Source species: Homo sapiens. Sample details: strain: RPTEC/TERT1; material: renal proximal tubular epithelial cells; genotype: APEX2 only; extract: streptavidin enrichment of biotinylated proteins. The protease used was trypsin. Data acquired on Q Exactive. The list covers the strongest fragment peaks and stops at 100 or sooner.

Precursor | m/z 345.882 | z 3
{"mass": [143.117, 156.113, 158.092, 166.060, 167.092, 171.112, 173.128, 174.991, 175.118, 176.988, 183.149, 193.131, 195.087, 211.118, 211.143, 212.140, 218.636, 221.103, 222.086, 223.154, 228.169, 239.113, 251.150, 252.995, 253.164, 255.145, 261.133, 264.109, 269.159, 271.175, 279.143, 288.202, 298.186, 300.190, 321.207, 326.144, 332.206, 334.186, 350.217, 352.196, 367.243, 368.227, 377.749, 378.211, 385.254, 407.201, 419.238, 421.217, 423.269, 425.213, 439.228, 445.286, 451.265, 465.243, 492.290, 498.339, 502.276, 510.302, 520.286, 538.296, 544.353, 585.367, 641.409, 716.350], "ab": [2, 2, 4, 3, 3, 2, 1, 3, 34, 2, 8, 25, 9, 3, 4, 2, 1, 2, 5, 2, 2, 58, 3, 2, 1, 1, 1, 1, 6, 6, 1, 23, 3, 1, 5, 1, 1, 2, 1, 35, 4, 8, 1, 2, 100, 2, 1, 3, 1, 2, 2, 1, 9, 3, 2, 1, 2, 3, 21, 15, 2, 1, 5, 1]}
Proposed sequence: THIVSIPLR
ID confidence: 0.99
Modified residues: none | Chemical formula: C47H82N14O12 | Calculated monoisotopic mass: 1034.6237 Da | Backbone bonds with an ion: 7 of 8 | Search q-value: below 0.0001 | Species: Homo sapiens | Measured neutral mass: 1034.624 Da
Marked peaks: 385.254: y3 | 239.113: b2 | 352.196: b3 | 175.118: y1 | 193.131: y3++ | 288.202: y2 | 520.286: b5-H2O | 538.296: b5 | 451.265: b4 | 368.227: y3-NH3 | 183.149: IP-CO internal | 271.175: y2-NH3 | 211.143: IP internal | 367.243: y3-H2O | 158.092: y1-NH3 | 510.302: a5 | 211.118: a2 | 251.150: HI internal | 221.103: b2-H2O | 223.154: HI-CO internal | 334.186: b3-H2O | 300.190: IVS internal | 423.269: a4 | 498.339: y4 | 350.217: HIV internal | 585.367: y5